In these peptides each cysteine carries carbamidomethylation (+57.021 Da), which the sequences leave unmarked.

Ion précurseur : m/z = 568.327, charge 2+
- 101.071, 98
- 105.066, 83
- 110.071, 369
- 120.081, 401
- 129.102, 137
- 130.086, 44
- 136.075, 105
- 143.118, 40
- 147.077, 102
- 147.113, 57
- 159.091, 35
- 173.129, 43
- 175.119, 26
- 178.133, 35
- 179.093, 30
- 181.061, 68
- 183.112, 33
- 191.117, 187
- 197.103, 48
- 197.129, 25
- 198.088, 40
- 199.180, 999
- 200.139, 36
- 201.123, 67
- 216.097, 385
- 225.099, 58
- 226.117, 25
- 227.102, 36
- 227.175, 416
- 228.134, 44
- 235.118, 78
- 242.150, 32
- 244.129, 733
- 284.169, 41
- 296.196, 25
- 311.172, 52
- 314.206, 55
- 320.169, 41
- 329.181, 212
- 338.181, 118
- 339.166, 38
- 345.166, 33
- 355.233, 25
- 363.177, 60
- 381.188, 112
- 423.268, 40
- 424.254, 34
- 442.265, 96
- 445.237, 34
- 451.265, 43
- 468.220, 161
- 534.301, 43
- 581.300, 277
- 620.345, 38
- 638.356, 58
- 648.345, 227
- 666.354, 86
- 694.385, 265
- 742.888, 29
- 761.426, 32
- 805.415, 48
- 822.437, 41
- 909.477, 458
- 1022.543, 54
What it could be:
* ILSQILSHPQ: 0.99
Modified residues: none | Elemental formula: C51H86N14O15 | Calculated monoisotopic mass: 1134.6397 Da | Share of listed intensity explained: 73% | Cleavages seen: 8 of 9 | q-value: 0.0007 | Protein: Vacuolar protein sorting-associated protein 1 (DASC09_013730, A0AAV5QIS5) | Position in protein: 452-461 | Neutral mass: 1134.639 Da | Specificity: one end was not made by the enzyme
Peak labels:
* 101.071 = imm. Q
* 110.071 = imm. H
* 147.077 = y1+
* 173.129 = internal LS-CO
* 183.112 = internal LS-H2O
* 197.103 = internal SH-CO
* 198.088 = internal SQ-H2O
* 199.180 = a2+
* 201.123 = internal LS
* 216.097 = internal SQ
* 225.099 = internal SH
* 226.117 = y2-H2O+
* 227.102 = y2-NH3+
* 227.175 = b2+
* 235.118 = internal HP
* 242.150 = internal QI
* 244.129 = y2+
* 296.196 = b3-H2O+
* 311.172 = internal LSQ-H2O
* 314.206 = b3+
* 320.169 = internal LSH-H2O
* 329.181 = internal LSQ
* 338.181 = internal LSH
* 355.233 = internal QIL
* 363.177 = y3-H2O+
* 381.188 = y3+
* 424.254 = b4-H2O+
* 442.265 = b4+
* 451.265 = internal ILSH
* 468.220 = y4+
* 581.300 = y5+
* 694.385 = y6+
* 805.415 = y7-NH3+
* 822.437 = y7+
* 909.477 = y8+

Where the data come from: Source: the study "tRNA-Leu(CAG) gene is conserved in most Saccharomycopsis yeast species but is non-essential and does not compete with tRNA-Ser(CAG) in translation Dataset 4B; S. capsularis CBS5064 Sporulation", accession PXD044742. Taxonomy: Saccharomycopsis capsularis. Sample details: strain: CBS 5064; material: cells; treatment: sporulation conditions; medium: YM agar; time: 24 days at 25 °C. Enzyme: trypsin. Instrument = Q Exactive. Where isotope peaks gave a fragment's charge, it was converted to its singly charged m/z.